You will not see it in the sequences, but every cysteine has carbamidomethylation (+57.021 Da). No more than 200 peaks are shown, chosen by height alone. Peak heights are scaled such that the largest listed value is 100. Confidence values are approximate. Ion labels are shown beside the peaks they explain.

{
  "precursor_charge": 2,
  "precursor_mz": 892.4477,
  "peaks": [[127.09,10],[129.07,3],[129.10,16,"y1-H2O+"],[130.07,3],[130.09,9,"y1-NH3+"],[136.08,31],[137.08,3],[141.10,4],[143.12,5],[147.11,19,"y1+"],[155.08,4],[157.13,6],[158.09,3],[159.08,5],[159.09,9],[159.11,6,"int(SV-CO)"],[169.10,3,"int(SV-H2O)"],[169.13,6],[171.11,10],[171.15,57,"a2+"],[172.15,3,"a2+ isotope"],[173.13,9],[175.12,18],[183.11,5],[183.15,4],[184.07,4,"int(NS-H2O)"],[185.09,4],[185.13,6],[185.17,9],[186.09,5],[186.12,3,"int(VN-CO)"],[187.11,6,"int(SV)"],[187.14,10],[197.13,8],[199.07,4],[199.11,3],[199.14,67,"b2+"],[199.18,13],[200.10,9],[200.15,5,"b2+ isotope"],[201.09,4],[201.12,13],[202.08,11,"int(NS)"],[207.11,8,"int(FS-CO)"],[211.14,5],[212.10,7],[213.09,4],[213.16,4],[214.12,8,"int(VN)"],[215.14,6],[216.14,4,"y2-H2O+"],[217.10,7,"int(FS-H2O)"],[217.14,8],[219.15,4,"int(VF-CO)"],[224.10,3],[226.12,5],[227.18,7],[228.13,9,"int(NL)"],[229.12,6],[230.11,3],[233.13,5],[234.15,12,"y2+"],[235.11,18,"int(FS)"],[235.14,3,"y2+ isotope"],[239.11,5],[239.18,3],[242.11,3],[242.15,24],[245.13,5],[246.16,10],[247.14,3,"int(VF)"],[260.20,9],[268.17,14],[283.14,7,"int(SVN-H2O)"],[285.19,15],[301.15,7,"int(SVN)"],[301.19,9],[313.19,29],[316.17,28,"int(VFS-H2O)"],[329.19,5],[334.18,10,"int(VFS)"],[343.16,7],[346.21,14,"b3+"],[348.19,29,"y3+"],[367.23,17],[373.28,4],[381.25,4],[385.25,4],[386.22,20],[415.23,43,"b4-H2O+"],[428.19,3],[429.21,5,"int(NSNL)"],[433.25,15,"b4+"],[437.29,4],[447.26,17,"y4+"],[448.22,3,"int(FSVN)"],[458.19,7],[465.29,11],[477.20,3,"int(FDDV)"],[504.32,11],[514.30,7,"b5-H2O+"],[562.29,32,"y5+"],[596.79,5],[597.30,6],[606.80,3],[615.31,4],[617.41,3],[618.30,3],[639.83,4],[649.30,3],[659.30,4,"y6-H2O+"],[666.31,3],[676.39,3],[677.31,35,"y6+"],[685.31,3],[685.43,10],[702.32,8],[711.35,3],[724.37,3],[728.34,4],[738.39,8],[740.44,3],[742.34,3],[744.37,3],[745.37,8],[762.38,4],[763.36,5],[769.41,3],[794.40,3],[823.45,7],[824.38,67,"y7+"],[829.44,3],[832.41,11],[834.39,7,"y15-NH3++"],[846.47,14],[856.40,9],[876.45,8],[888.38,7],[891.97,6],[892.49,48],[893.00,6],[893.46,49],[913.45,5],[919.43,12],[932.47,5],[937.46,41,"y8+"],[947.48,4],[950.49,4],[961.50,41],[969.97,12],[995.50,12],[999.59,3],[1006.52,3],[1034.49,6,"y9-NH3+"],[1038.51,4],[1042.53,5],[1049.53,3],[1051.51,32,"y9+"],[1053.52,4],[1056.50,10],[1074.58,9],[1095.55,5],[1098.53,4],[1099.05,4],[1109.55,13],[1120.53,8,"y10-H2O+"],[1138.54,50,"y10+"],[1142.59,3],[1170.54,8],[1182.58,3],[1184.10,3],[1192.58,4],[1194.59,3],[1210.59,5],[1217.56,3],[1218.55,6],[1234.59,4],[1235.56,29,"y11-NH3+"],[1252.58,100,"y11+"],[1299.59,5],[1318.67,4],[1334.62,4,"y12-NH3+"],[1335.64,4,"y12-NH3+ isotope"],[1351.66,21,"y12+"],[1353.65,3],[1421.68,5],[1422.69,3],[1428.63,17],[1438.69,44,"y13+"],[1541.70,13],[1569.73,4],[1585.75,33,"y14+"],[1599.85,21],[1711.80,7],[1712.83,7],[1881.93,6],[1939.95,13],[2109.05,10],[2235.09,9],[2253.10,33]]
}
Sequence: VVFSVNSNLFDDVNSK
Estimated confidence: almost certain, 99%
Close rivals: none in contention
Mods: none
Chemical formula: C79H122N20O27
Error: +1.1 ppm
Share of listed intensity explained: 46%
Bonds covered: 14 of 15
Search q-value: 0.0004
Protein match: Glycosyltransferase (HWQ14_12985, A0A7H8UFG2)
Organism: Enterobacter cloacae

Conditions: Sample origin: Enterobacter cloacae. Sample details: strain: ATCC 23355; material: cell lysate; extract: streptavidin enrichment of click-labelled proteins. Protein digestion was performed with trypsin. These spectra were measured on Q Exactive Plus. Processing: isotope clusters collapsed and converted to charge 1; other peaks left as measured.